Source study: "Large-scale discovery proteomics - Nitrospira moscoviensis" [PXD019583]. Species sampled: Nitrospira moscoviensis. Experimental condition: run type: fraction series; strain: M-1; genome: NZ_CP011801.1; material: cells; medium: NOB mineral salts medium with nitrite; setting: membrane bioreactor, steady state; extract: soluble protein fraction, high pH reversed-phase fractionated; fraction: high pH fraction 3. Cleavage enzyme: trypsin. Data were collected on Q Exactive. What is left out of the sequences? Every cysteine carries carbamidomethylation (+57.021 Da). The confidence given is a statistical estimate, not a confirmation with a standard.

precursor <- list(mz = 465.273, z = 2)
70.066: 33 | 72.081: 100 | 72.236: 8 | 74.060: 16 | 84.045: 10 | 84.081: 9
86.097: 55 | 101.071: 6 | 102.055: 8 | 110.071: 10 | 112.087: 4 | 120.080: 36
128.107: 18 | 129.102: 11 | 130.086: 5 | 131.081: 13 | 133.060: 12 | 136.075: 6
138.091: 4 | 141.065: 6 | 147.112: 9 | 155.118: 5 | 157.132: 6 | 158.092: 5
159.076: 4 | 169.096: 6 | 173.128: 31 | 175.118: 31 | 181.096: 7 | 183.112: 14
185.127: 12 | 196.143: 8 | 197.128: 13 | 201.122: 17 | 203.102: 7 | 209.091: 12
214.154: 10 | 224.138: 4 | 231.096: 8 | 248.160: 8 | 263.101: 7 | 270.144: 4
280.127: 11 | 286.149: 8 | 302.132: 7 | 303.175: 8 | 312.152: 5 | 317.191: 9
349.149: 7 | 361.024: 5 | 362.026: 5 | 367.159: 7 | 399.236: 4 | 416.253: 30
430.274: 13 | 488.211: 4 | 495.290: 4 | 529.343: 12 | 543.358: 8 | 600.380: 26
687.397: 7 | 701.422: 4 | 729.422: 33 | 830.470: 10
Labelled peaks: 72.081 is immonium V | 86.097 is immonium L/I | 729.422 is y6 | 173.128 is a2 | 175.118 is y1 | 600.380 is y5 | 201.122 is b2 | 74.060 is immonium T | 183.112 is b2-H2O | 185.127 is internal-AL | 529.343 is y4 | 830.470 is y7 | 84.045 is immonium E-H2O | 286.149 is y2-NH3 | 102.055 is immonium E | 303.175 is y2 | 231.096 is internal-TE | 302.132 is internal-TEA | 203.102 is internal-TE-CO | 157.132 is internal-AL-CO | 101.071 is immonium Q | 158.092 is y1-NH3 | 312.152 is b3-H2O | 112.087 is immonium R-NH3 | 399.236 is y3-NH3
Suggested sequence: VTEALIQR
Confidence: almost certain
Chemical formula: C40H72N12O13; Share of listed intensity explained: 54%; Cleavages seen: 6 of 7; Observed mass: 928.531 Da